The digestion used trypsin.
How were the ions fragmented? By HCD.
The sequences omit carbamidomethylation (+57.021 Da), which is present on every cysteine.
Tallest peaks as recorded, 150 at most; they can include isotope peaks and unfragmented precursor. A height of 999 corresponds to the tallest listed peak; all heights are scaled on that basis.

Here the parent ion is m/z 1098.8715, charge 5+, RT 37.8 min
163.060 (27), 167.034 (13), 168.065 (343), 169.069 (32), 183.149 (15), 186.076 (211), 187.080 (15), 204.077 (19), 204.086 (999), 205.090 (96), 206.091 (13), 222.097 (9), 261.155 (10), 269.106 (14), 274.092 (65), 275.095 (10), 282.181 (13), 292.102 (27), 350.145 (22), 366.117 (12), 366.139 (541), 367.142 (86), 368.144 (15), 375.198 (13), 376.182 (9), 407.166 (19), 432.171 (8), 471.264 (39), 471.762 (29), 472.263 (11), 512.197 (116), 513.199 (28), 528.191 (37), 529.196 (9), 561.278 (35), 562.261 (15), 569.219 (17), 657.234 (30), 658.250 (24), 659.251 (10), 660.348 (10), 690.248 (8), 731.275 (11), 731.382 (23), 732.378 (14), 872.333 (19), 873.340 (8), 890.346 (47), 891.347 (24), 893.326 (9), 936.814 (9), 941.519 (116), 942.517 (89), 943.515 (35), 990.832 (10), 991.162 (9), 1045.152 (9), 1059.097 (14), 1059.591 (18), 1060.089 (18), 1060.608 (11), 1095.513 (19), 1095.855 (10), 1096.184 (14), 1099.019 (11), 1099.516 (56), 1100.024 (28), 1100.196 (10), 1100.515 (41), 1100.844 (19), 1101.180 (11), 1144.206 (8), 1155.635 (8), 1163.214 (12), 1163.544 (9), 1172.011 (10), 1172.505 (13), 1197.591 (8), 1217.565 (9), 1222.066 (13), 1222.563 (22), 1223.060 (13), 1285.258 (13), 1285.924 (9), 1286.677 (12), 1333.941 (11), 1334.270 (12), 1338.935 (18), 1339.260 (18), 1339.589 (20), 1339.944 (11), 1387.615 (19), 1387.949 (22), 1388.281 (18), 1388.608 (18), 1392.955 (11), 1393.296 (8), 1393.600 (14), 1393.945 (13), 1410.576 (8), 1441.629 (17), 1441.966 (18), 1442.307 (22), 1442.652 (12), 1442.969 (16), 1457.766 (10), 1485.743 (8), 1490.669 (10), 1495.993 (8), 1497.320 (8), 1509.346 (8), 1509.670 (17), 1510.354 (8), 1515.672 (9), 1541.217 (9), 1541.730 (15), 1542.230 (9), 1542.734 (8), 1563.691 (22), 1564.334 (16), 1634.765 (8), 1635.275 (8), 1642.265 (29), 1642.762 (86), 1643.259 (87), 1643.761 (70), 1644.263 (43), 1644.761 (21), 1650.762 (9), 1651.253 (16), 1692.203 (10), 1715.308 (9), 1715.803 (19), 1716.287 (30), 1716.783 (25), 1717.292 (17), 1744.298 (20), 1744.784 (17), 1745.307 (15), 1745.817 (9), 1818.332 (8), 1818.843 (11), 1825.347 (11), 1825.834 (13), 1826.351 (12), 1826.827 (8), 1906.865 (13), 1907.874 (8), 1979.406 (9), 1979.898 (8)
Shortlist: unknown
Neutral mass: 5489.321 Da